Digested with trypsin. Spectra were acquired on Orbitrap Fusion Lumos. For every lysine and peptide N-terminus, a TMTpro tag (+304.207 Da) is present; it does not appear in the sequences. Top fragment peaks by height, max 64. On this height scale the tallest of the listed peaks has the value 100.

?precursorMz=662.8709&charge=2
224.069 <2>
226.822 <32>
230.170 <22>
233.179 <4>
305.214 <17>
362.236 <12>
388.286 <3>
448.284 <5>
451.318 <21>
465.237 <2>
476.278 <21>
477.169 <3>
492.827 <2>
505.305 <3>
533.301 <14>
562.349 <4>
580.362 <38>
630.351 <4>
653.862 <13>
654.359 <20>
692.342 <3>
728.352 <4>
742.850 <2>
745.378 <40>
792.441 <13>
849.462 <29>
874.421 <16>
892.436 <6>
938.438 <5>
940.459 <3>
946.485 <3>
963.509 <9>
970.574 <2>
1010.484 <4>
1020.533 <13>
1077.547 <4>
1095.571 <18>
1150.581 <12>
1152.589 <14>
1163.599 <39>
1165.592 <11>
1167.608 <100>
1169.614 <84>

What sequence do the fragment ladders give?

The precursor ion at m/z 662.8709 carries charge 2+, so its neutral mass is 1323.727 Da.

y ladder, read from the C-terminal end, beginning with water plus a proton (19.018):
y1 451.318: +432.300 = K(+304.21)
y2 580.362: +129.044 = E
y4 792.441: +212.079 = tentatively D + P, order unknown
y5 849.462: +57.021 = G
y6 963.509: +114.047 = N
Remainder from the last y ion to MH+: 361.23 = G with the terminal +304.21

From a start of one proton (1.007), the b ions read from the N-terminal end:
b1 362.236: +361.229 = G with the terminal +304.21
b2 476.278: +114.042 = N
b3 533.301: +57.023 = G
b4 630.351: +97.050 = P
b5 745.378: +115.027 = D
b6 874.421: +129.043 = E
(MH+ - H2O) less the final b ion: 432.30 = K(+304.21)

Spectrum assigned to GNGPDEK (calc. 1323.728 Da).

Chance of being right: 0.99
Peak assignments:
whole tag	305.214
b1	362.236
a2	448.284
y1	451.318
b2	476.278
a3	505.305
b3	533.301
y2-18	562.349
y2	580.362
b4	630.351
parent-18^2	653.862
parent-17^2	654.359
b5-17	728.352
b5	745.378
y4	792.441
y5	849.462
b6	874.421
y6-17	946.485
y6	963.509